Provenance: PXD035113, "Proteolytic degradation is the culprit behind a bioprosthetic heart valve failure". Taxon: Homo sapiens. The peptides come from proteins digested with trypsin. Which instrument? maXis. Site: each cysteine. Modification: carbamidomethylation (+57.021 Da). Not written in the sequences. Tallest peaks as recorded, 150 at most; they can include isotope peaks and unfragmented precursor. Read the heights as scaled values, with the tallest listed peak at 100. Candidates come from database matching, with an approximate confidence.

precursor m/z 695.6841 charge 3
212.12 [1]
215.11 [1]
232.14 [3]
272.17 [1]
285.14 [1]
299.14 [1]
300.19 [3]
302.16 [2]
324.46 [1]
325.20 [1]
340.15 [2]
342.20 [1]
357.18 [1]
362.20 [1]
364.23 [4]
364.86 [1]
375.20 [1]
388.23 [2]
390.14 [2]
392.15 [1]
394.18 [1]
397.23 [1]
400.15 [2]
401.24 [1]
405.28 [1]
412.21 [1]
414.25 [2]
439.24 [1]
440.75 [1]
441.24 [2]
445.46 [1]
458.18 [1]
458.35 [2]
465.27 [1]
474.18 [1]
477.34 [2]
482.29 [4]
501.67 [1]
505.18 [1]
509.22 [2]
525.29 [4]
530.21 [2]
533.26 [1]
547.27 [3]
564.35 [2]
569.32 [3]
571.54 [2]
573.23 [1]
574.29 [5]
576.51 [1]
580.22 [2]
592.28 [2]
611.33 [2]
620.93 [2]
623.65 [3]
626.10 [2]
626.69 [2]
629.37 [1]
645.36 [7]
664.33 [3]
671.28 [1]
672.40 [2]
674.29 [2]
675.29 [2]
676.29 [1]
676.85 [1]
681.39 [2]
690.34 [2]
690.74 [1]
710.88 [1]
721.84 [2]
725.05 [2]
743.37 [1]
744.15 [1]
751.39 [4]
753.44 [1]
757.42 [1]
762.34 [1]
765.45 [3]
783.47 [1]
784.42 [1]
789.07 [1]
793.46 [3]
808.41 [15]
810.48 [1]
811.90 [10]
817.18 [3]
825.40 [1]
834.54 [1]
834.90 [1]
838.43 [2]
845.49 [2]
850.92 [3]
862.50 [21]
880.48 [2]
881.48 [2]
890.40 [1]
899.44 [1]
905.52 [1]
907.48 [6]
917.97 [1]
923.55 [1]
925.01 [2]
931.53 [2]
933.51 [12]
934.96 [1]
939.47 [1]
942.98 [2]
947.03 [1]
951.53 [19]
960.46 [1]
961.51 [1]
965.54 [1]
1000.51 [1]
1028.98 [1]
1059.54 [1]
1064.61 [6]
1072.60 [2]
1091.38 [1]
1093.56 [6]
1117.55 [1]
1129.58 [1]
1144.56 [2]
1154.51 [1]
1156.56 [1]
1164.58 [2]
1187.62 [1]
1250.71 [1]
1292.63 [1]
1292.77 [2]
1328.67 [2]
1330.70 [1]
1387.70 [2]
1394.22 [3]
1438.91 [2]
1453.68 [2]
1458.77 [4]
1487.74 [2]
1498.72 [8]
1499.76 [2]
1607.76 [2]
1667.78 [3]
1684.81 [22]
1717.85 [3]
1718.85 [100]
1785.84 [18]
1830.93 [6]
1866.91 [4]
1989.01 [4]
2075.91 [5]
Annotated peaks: 232.14 y2, 300.19 b3, 401.24 b4, 465.27 y4-NH3, 482.29 y4, 547.27 y8 2+, 569.32 b5-H2O, 574.29 y9-NH3 2+, 645.36 y5, 664.33 y10 2+, 808.41 y6, 907.48 y7, 942.98 y15 2+, 1093.56 y8, 1164.58 y9, 1498.72 y12, 1667.78 y13-NH3, 1684.81 y13, 1785.84 y14, 1866.91 y15-H2O
Proposed sequence: SLVTWGNYAWVYYHLGR (confident)
PTMs: none | Precursor mass error: +1.7 ppm | Protein match: Interferon-induced protein with tetratricopeptide repeats 3 (IFIT3, O14879) | Neutral mass: 2084.030 Da
Likely also present: IHLISTQSAIPYALRVELEDWNGR (4+, m/z 696.12): 364.23 b3, 793.46 b7, 951.53 b9, 1064.61 b10, 1989.01 y17